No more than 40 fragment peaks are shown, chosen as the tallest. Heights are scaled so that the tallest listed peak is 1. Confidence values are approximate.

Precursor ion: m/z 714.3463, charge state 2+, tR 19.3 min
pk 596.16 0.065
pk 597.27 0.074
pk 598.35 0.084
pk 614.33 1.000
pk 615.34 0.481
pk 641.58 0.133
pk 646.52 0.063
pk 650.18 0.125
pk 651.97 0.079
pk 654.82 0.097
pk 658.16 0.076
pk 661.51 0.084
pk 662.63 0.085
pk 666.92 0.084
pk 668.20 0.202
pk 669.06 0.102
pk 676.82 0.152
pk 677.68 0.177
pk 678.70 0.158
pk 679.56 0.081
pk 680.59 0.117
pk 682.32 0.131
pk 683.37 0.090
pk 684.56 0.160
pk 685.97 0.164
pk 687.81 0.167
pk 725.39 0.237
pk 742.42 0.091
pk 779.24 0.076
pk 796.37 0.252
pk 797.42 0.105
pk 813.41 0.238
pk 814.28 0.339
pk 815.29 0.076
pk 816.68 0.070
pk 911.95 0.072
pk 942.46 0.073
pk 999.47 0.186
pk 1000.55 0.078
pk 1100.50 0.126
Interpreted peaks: 614.33 [y7], 742.42 [y8], 813.41 [y9], 942.46 [y10], 999.47 [y11], 1100.50 [y12], 685.97 [y15^2], 814.28 [b9], 725.39 [y8-NH3], 668.20 [b8-H2O], 796.37 [b9-H2O or y9-NH3], 669.06 [b8-H2O isotope], 815.29 [b9 isotope], 1000.55 [y11 isotope]
Call: GAAQTGEAQPGNAAGK (highly likely)
Theoretical neutral mass: 1426.6801 Da | Error: -1.4 ppm | Intensity explained: 51% | Cleavages seen: 7 of 15 | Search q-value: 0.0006 | Neutral mass: 1426.678 Da

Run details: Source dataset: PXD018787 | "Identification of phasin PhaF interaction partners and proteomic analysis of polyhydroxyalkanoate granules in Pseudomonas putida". Species sampled: Pseudomonas putida KT2440. Experimental condition: strain: KT2440; material: PHA granules; medium: M63 nitrogen-limited minimal medium with 15 mM sodium octanoate; time: 24 hours; extract: sucrose gradient granule isolation. Proteolysis was carried out with trypsin. The peptide ions were fragmented by CID; the mass spectrometer was LTQ Orbitrap Velos. Expect fragment mass errors of up to 0.5 m/z.